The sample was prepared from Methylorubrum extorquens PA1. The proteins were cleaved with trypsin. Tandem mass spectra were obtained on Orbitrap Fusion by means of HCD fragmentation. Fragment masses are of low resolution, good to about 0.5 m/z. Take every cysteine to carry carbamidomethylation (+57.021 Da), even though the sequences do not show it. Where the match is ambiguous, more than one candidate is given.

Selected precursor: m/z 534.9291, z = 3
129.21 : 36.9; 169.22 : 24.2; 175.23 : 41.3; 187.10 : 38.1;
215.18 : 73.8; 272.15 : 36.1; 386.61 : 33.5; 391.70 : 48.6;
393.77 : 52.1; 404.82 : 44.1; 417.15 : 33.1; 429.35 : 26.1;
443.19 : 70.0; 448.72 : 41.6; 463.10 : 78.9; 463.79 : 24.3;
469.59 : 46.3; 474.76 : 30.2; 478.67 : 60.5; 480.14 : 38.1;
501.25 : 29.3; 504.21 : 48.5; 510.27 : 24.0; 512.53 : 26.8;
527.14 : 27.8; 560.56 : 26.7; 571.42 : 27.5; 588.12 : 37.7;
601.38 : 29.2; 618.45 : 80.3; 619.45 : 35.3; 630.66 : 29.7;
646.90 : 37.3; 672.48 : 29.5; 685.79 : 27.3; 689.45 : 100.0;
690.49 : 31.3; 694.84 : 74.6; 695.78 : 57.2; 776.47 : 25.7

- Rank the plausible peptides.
  VDPKGDNTSANSIER (confidence 99%)

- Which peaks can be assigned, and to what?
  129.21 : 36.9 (none); 169.22 : 24.2 (none); 175.23 : 41.3 (y1); 187.10 : 38.1 (a2);
215.18 : 73.8 (b2); 272.15 : 36.1 (none); 386.61 : 33.5 (none); 391.70 : 48.6 (none);
393.77 : 52.1 (none); 404.82 : 44.1 (none); 417.15 : 33.1 (none); 429.35 : 26.1 (none);
443.19 : 70.0 (none); 448.72 : 41.6 (none); 463.10 : 78.9 (none); 463.79 : 24.3 (y13^3);
469.59 : 46.3 (none); 474.76 : 30.2 (none); 478.67 : 60.5 (none); 480.14 : 38.1 (none);
501.25 : 29.3 (none); 504.21 : 48.5 (y4); 510.27 : 24.0 (none); 512.53 : 26.8 (none);
527.14 : 27.8 (none); 560.56 : 26.7 (none); 571.42 : 27.5 (none); 588.12 : 37.7 (none);
601.38 : 29.2 (y5-NH3); 618.45 : 80.3 (y5); 619.45 : 35.3 (y5 13C); 630.66 : 29.7 (none);
646.90 : 37.3 (none); 672.48 : 29.5 (y6-NH3); 685.79 : 27.3 (none); 689.45 : 100.0 (y6);
690.49 : 31.3 (y6 13C); 694.84 : 74.6 (y13^2); 695.78 : 57.2 (none); 776.47 : 25.7 (y7)

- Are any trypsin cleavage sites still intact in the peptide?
  1 in total, after K4.